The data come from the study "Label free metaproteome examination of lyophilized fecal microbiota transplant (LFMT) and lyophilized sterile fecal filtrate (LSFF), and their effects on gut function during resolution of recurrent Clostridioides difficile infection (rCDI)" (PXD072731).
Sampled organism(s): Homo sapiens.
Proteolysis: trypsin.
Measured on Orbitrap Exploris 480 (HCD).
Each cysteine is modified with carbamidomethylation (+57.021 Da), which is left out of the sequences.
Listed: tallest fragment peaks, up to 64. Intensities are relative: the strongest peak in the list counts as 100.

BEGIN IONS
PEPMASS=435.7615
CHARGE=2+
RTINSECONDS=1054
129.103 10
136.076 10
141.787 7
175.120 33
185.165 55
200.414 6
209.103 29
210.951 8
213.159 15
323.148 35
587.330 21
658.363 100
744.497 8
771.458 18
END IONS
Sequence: VLANGQIR
Conf.: confident
Elemental formula: C37H67N13O11
Mass error: +0.2 ppm
Share of listed intensity explained: 68%
Bonds covered: 4 of 7
Taxon: Homo sapiens
Precursor neutral mass: 869.508 Da
Assigned peaks:
175.120 → y1
185.165 → a2
213.159 → b2
587.330 → y5
658.363 → y6
771.458 → y7